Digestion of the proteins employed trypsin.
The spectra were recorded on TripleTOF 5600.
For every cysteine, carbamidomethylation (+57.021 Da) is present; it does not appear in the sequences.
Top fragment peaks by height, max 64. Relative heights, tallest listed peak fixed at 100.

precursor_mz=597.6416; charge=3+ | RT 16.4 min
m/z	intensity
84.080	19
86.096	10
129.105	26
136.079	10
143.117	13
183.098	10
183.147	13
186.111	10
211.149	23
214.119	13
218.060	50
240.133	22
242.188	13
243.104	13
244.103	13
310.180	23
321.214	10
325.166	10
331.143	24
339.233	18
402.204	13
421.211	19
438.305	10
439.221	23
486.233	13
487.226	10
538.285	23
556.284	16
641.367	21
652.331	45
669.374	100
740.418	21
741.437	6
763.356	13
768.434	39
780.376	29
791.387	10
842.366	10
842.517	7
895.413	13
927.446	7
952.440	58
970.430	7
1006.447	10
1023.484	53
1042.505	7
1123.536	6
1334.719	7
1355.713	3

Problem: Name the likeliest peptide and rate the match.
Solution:
- GCLKPIVAGDQNVEYK (confidence 0.99)

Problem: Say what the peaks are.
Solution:
Imm-K-NH3 84.080
Imm-L/I 86.096
int(NV) 214.119
b2 218.060
int(LK) 242.188
y2 310.180
b3 331.143
y3-H2O 421.211
int(KPIV) 438.305
y3 439.221
y4 538.285
b5 556.284
y5 652.331
b6 669.374
y6-NH3 763.356
b7 768.434
y6 780.376
y7 895.413
y8 952.440
y9-NH3 1006.447
y9 1023.484

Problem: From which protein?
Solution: Four and a half LIM domains 1 (FHL1, A0A3Q1LZP8), residues 152 to 167.

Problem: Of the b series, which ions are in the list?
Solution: b2, b3, b5, b6 and b7.

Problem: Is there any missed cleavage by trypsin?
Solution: Zero.

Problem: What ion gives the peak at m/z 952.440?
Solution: The peak at m/z 952.440 is the ion y8, which here means the last 8 residues (GDQNVEYK), charge 1+.